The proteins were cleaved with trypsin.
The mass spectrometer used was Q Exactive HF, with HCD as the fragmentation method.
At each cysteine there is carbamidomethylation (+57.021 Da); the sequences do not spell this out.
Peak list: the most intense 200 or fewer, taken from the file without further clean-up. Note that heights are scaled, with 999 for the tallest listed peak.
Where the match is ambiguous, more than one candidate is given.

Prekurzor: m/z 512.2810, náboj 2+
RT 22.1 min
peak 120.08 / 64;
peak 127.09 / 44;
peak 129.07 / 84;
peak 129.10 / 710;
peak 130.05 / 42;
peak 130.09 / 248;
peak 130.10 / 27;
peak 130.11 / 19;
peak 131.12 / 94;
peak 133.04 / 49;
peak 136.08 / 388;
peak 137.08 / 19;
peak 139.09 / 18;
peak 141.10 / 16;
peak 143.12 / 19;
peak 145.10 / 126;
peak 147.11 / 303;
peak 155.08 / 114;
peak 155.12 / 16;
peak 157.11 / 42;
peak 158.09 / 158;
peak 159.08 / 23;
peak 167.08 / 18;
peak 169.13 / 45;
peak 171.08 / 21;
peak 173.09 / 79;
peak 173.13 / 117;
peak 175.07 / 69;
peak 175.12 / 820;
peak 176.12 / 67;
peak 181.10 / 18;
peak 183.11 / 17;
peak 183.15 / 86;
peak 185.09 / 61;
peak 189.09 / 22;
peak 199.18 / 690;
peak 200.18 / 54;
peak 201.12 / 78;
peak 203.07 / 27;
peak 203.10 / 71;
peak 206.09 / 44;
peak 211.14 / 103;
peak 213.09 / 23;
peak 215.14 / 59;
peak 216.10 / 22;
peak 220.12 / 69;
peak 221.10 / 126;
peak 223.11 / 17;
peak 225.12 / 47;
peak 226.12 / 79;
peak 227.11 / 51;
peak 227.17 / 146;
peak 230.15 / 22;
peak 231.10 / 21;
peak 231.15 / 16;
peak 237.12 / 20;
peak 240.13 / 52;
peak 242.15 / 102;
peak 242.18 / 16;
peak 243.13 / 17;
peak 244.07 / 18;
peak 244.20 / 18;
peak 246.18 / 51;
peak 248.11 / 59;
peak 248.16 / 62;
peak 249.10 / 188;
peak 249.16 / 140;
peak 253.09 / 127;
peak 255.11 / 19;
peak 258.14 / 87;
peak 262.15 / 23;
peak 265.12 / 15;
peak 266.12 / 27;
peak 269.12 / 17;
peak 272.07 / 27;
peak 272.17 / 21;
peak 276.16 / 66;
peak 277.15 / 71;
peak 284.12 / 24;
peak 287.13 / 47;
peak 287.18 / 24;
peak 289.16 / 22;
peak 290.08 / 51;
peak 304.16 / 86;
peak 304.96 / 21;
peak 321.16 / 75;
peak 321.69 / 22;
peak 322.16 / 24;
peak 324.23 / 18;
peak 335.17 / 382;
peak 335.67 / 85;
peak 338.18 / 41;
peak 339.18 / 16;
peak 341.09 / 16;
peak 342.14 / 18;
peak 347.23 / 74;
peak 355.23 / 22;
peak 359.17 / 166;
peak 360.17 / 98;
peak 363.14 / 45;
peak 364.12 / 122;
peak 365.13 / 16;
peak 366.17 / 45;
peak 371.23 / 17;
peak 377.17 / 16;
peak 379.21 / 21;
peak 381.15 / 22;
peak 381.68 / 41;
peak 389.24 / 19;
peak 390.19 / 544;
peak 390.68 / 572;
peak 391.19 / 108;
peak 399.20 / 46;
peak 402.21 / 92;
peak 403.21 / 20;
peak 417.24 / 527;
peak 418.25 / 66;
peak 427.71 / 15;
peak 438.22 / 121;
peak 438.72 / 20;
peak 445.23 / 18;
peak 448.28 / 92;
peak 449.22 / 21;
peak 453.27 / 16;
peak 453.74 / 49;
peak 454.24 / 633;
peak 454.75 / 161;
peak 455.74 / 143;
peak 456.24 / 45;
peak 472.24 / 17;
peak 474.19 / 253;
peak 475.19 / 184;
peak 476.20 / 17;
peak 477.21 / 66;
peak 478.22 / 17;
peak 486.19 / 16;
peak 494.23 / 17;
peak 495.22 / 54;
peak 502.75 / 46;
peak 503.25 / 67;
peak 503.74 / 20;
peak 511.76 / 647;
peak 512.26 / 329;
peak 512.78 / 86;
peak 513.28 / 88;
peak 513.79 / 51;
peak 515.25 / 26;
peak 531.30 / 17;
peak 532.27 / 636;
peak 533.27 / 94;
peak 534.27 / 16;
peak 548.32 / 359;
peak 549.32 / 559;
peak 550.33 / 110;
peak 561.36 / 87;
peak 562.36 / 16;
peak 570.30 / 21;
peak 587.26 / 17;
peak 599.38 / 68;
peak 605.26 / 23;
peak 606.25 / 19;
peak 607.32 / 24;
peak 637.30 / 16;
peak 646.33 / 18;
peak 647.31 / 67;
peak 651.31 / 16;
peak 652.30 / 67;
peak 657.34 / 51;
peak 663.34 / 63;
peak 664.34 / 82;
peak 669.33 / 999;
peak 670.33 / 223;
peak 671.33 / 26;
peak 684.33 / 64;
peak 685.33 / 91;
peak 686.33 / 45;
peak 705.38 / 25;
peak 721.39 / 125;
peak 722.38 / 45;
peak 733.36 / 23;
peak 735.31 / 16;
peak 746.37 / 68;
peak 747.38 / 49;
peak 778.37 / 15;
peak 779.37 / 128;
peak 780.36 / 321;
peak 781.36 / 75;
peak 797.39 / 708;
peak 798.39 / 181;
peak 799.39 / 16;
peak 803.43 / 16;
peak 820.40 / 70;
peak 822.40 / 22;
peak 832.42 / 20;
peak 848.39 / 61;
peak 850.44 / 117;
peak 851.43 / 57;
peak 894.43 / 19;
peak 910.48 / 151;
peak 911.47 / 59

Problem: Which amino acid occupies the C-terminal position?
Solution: R, arginine.

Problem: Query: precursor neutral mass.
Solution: Neutral mass: 1022.547 Da; formula: (m/z − 1.00728) × 2.

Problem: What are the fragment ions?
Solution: 175.12 y1; 304.16 y2; 417.24 y3; 532.27 y4; 669.33 y5; 335.17 y5(2+); 797.39 y6; 399.20 y6(2+); 910.48 y7; 455.74 y7(2+); 227.17 b2; 355.23 b3; 607.32 b5; 157.11 y1-18; 158.09 y1-17; 287.13 y2-17; 652.30 y5-17; 779.37 y6-18; 780.36 y6-17; 390.19 y6-18(2+); 390.68 y6-17(2+); 832.42 b7-17; 199.18 a2; 215.14 internal LE-28; 225.12 internal LE-18; 242.15 internal LQ; 243.13 internal LE; 253.09 internal HD; 266.12 internal QH; 366.17 internal HDL; 379.21 internal LQH; 381.15 internal QHD; 495.22 internal HDLE; 176.12 y1+i; 200.18 a2+i; 335.67 y5(2+)+i; 391.19 y6-17(2+)+i; 418.25 y3+i; 456.24 y7(2+)+i; 533.27 y4+i; 670.33 y5+i; 671.33 y5+2i; 781.36 y6-17+i; 798.39 y6+i

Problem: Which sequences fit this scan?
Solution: LLQHDLER (confident)
Probable co-eluting peptide: DSRDPLYR (2+), giving 203.07 b2; 338.18 y2; 359.17 b3; 474.19 b4; 548.32 y4; 663.34 y5; 684.33 b6